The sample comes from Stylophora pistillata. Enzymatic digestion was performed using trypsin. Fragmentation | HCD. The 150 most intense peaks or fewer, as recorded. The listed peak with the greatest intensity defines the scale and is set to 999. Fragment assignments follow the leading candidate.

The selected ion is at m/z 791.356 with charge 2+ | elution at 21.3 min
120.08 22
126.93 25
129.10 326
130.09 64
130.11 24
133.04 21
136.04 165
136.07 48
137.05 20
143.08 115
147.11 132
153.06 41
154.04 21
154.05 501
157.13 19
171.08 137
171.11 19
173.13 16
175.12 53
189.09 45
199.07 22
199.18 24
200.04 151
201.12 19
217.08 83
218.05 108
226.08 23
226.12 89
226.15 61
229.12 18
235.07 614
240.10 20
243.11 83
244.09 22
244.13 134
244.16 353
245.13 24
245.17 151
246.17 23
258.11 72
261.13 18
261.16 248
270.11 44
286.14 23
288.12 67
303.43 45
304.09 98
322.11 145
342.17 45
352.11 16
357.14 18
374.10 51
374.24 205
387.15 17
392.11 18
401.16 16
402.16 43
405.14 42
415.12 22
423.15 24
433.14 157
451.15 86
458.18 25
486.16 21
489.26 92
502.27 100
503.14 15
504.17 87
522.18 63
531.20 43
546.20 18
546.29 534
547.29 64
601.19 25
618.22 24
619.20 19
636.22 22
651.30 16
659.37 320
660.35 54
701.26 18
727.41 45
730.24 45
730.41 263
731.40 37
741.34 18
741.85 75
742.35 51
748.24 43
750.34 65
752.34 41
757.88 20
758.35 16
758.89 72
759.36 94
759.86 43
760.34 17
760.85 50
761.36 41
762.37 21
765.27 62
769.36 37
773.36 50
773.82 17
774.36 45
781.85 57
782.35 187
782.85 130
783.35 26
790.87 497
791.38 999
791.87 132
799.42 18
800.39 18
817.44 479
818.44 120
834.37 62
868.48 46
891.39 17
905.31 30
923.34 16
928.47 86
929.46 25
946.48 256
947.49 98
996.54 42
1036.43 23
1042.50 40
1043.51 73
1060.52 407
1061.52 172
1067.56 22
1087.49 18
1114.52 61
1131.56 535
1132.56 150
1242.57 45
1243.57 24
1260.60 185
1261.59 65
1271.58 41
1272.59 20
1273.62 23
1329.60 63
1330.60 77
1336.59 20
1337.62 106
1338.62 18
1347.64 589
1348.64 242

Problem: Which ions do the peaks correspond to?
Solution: 129.10 y1-H2O | 130.09 y1-NH3 | 130.11 y1-H2O isotope | 147.11 y1 | 171.08 b2-CH4SO | 171.11 int(LG) | 189.09 int(SE-CO) | 199.07 int(SE-H2O) | 201.12 int(DL-CO) | 217.08 int(SE) | 226.08 int(NE-H2O) | 229.12 int(DL) | 235.07 b2 | 244.09 int(NE) | 244.13 y2-NH3 | 245.13 y2-NH3 isotope | 258.11 b3-CH4SO | 261.16 y2 | 270.11 int(SEA-H2O) | 286.14 int(LGD) | 288.12 int(SEA) | 304.09 b3-H2O | 322.11 b3 | 374.24 y3 | 402.16 int(SEAN) | 423.15 a4 | 433.14 b4-H2O | 451.15 b4 | 458.18 b5-CH4SO | 489.26 y4 | 504.17 b5-H2O | 522.18 b5 | 546.29 y5 | 547.29 y5 isotope | 618.22 b6-H2O | 619.20 b6-NH3 | 659.37 y6 | 730.41 y7 | 748.24 b7-NH3 | 759.36 parent-CH4SO++ | 759.86 parent-CH4SO++ isotope | 765.27 b7 | 782.35 parent-H2O++ | 782.85 parent-H2O++ isotope | 783.35 parent-H2O++ 2nd isotope | 799.42 y8-H2O | 817.44 y8 | 818.44 y8 isotope | 923.34 b9 | 928.47 y9-H2O | 929.46 y9-H2O isotope | 946.48 y9 | 947.49 y9 isotope | 1036.43 b10 | 1060.52 y10 | 1061.52 y10 isotope | 1131.56 y11 | 1132.56 y11 isotope | 1260.60 y12 | 1330.60 y13-NH3 | 1347.64 y13 | 1348.64 y13 isotope

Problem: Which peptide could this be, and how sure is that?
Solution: SM(+15.99)SEANESALGDLNK (0.99)

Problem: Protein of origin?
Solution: Nucleoprotein TPR (Tpr, A0A2B4SAK8), residues 1036 to 1050.

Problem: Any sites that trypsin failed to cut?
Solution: Missed cleavages: none.

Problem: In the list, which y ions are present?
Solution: y1, y2, y3, y4, y5, y6, y7, y8, y9, y10, y11, y12 and y13.